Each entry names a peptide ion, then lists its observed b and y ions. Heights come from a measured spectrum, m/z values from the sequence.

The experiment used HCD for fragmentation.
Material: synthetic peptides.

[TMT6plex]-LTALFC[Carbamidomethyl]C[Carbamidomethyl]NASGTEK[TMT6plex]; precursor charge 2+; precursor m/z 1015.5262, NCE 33
343.254	77	b1
376.276	83	y1
444.302	63	b2
505.318	26	y2
515.339	97	b3
606.366	16	y3
628.423	100	b4
663.387	39	y4
750.419	45	y5
775.492	50	b5
821.457	24	y6
935.500	36	y7
1095.530	29	y8
1209.596	12	b8
1255.561	33	y9
1280.633	11	b9
1367.665	7	b10
1402.629	33	y10
1424.686	3	b11
1515.713	13	y11
1525.734	2	b12
1586.750	9	y12
1654.777	5	b13
1687.798	10	y13

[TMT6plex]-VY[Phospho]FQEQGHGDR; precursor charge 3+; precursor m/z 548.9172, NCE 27
175.119	28	y1
242.617	30	y4²⁺
271.128	27	y5²⁺
290.146	5	y2
329.239	7	b1
335.157	35	y6²⁺
347.167	39	y3
399.678	24	y7²⁺
484.226	26	y4
537.242	41	y9²⁺
541.248	100	y5
572.268	41	b2
649.792	15	b8²⁺
658.756	4	y10²⁺
669.306	46	y6
678.303	5	b9²⁺
719.337	50	b3
735.816	29	b10²⁺
798.349	26	y7
847.395	42	b4
976.438	33	b5
1104.496	6	b6
1161.518	9	b7

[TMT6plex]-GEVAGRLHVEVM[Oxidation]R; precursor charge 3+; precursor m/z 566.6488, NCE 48
175.119	100	y1
287.192	13	b1
322.154	2	y2
400.235	28	b6²⁺
416.234	60	b2
421.223	1	y3
456.777	6	b7²⁺
515.303	44	b3
525.306	54	b8²⁺
574.841	12	b9²⁺
586.340	31	b4
639.362	24	b10²⁺
643.361	15	b5
799.462	2	b6

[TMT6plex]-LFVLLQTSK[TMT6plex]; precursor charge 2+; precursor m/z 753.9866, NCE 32
343.254	95	b1
376.276	30	y1
463.308	39	y2
490.323	80	b2
564.355	66	y3
589.391	100	b3
692.414	80	y4
702.475	93	b4
805.498	82	y5
815.559	58	b5
918.582	74	y6
943.618	31	b6
1017.651	36	y7
1044.666	13	b7
1131.698	4	b8
1164.719	50	y8

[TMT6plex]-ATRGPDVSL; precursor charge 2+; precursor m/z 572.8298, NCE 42
132.102	7	y1
219.134	13	y2
301.207	6	b1
308.192	4	b4²⁺
356.719	1	b5²⁺
402.255	4	b2
414.232	100	b6²⁺
463.766	4	b7²⁺
507.283	8	b8²⁺
530.282	2	y5
558.356	2	b3
827.457	6	b6
844.452	3	y8

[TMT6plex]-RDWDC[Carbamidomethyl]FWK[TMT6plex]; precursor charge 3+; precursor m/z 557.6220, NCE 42
193.639	7	b1²⁺
251.153	49	b2²⁺
344.192	5	b3²⁺
376.276	80	y1
386.271	7	b1
401.706	100	b4²⁺
481.721	15	b5²⁺
501.298	9	b2
555.255	5	b6²⁺
562.355	63	y2
648.295	5	b7²⁺
687.378	3	b3
709.423	17	y3
802.405	20	b4
869.454	12	y4
962.435	3	b5
984.481	3	y5
1109.504	3	b6

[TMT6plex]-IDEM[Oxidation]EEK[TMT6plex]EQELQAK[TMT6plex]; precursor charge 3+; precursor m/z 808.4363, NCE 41
343.254	43	b1
376.276	66	y1
447.313	56	y2
458.281	100	b2
575.371	41	y3
587.324	40	b3
688.456	32	y4
716.432	15	y8²⁺
739.876	1	b8²⁺
780.953	8	y9²⁺
817.498	15	y5
845.475	10	y10²⁺
863.402	2	b5
868.427	2	b10²⁺
945.557	14	y6
1074.599	13	y7

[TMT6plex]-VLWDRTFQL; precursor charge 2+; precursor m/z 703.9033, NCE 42
132.102	6	y1
260.160	9	y2
329.239	100	b1
390.206	5	y6²⁺
407.229	2	y3
442.323	74	b2
450.269	22	b5²⁺
500.793	6	b6²⁺
508.277	1	y4
574.327	3	b7²⁺
628.402	23	b3
638.356	6	b8²⁺
664.378	47	y5
743.429	43	b4
779.405	7	y6
965.484	29	y7
1078.568	23	y8
1147.646	1	b7

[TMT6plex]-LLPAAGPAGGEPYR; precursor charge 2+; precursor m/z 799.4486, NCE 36
175.119	8	y1
343.254	78	b1
435.235	22	y3
456.338	58	b2
553.391	2	b3
571.783	3	y12²⁺
624.428	8	b4
678.321	3	y6
695.465	8	b5
752.487	9	b6
846.410	7	y8
903.432	13	y9
920.577	2	b8
974.469	8	y10
1034.620	2	b10
1045.506	7	y11
1142.559	100	y12
1163.662	10	b11
1255.643	24	y13
1423.778	2	b13

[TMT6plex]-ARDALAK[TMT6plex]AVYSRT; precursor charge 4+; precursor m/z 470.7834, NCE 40
120.066	8	y1
229.158	34	b2²⁺
276.167	4	y2
286.671	100	b3²⁺
301.207	11	b1
322.190	12	b4²⁺
363.199	10	y3
378.732	10	b5²⁺
395.589	21	b7³⁺
414.250	8	b6²⁺
419.268	48	b8³⁺
452.291	53	b9³⁺
506.645	23	b10³⁺
526.262	29	y4
527.316	21	y7²⁺
535.656	26	b11³⁺
562.835	44	y8²⁺
572.335	5	b3
592.879	6	b7²⁺
619.377	14	y9²⁺
625.330	17	y5
628.398	13	b8²⁺
643.372	2	b4
654.896	13	y10²⁺
677.932	7	b9²⁺
696.367	23	y6
712.409	5	y11²⁺
756.457	3	b5
827.494	6	b6